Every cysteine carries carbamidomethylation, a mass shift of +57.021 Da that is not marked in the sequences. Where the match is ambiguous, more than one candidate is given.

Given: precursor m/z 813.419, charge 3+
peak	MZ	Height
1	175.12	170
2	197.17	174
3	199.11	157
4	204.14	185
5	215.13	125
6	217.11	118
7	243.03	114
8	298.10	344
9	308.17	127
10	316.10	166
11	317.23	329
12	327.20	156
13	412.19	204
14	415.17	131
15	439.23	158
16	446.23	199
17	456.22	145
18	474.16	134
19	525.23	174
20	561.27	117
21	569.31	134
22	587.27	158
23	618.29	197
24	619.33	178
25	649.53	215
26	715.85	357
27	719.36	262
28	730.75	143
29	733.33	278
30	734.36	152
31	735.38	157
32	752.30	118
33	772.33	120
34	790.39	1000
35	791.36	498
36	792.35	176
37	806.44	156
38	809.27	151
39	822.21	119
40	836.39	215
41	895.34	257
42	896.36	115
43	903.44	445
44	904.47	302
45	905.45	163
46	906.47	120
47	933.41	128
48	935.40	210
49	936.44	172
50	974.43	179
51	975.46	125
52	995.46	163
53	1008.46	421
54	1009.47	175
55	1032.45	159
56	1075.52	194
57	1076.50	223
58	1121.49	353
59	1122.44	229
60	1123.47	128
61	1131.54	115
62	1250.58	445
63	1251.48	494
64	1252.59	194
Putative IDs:
- DTVVNDGHGIIEITAIGDATEIGK (confidence 99%)
Modifications: none
Formula: C104H172N28O39
Theoretical neutral mass: 2437.2336 Da
Share of listed intensity explained: 54%
Bond coverage: 16 of 23
Species: Trichodesmium erythraeum
Observed mass: 2437.235 Da
Stretches of unproven order: D1-T2, N5-G9, A19-T20, G23-K24
Peaks accounted for: y2 = 204.14 | b2 = 217.11 | b3-H2O = 298.10 | b3 = 316.10 | y3 = 317.23 | b4 = 415.17 | y4 = 446.23 | b11++ = 561.27 | y6 = 618.29 | y14++ = 715.85 | y7 = 733.33 | y7 isotope = 734.36 | y8-H2O or y15++ = 772.33 | y8 = 790.39 | y8 isotope = 791.36 | b9 = 895.34 | b9 isotope = 896.36 | y9 = 903.44 | y9 isotope = 904.47 | y10 = 974.43 | y10 isotope = 975.46 | b10 = 1008.46 | b10 isotope = 1009.47 | y11 = 1075.52 | b11 = 1121.49 | b11 isotope = 1122.44 | b12 = 1250.58

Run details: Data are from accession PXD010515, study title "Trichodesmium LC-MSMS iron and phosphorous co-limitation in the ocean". Sample source (organism): Trichodesmium erythraeum IMS101. The sample: strain: IMS101. The proteins underwent trypsin digestion. Analysis was carried out on Orbitrap Fusion. Low-resolution MS/MS; allow 0.5 m/z on fragment masses.